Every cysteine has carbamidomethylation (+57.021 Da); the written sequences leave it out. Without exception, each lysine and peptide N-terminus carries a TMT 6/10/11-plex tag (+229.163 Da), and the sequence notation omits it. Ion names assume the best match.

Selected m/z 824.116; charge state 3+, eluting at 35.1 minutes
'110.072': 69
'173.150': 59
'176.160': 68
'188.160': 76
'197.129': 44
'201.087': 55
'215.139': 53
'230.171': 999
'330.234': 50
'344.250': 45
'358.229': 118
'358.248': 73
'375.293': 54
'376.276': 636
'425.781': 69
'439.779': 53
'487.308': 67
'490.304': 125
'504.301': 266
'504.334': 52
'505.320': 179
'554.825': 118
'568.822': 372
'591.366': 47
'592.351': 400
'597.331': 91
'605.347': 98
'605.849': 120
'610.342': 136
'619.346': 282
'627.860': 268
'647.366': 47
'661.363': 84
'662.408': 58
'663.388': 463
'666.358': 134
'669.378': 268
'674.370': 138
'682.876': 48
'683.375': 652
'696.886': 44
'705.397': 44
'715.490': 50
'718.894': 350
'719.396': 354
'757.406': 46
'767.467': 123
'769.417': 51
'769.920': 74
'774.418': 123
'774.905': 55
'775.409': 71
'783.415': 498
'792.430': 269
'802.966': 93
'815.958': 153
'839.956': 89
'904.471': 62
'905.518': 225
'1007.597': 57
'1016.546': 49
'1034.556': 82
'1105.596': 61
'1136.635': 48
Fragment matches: internal AE at 201.087 | intact tag at 230.171 | a1 at 330.234 | b1 at 358.229 | b2^2+ at 358.248 | y1 at 376.276 | b3^2+ at 439.779 | y2-18 at 487.308 | b4^2+ at 504.301 | y2 at 505.320 | b5^2+ at 568.822 | y3 at 592.351 | b6-18^2+ at 610.342 | b6^2+ at 619.346 | y4 at 663.388 | b7-18^2+ at 674.370 | b7^2+ at 683.375 | b2 at 715.490 | b8^2+ at 718.894 | b8^2+ iso1 at 719.396 | y5-18 at 774.418 | b9-17^2+ at 774.905 | y5-17 at 775.409 | b9^2+ at 783.415 | y5 at 792.430 | b10^2+ at 839.956 | b11^2+ at 904.471 | y6 at 905.518 | b4 at 1007.597 | y7-18 at 1016.546 | y7 at 1034.556 | y8 at 1105.596 | b5 at 1136.635
Leading candidate: QKYEETQAELEASQ(deam)K
Confidence: near certain
Other candidates: -
Monoisotopic mass: 2469.3207 Da; Backbone bonds with an ion: 14 of 14; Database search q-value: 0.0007; Protein: Myosin-4 (Myh4, Q5SX39); Residues: 1462-1476; Species: Mus musculus; Precursor neutral mass: 2469.326 Da; Residues whose order the peaks leave open: none

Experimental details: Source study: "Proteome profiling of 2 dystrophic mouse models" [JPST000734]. The sample was sourced from Mus musculus. Recorded for this sample: strain: C57BL/6 background; material: tibialis anterior muscle; health: mixed: healthy and Duchenne muscular dystrophy models; time: 16 weeks of age; multiplexed genotypes: wild type, mdx, mdx52 (3 mice each); fraction: IEF fraction 45. Protease used: trypsin. Precursors were fragmented using HCD; instrument: Q Exactive.